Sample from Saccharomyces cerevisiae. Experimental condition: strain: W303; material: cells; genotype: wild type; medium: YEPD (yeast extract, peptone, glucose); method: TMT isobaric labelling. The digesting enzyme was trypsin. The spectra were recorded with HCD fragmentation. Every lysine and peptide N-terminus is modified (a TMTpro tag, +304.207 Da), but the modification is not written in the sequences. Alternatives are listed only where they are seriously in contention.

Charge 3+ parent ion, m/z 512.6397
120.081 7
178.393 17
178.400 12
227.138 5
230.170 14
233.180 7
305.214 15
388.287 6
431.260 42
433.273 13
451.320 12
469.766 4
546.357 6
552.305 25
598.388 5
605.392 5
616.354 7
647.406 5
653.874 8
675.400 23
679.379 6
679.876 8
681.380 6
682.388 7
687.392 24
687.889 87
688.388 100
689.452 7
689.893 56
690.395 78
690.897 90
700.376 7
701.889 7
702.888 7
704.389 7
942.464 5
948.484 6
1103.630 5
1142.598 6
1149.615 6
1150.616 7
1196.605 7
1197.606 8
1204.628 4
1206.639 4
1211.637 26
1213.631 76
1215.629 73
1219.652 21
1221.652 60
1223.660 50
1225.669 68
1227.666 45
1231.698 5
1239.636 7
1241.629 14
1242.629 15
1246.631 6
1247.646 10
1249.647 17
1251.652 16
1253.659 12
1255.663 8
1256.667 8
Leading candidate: unknown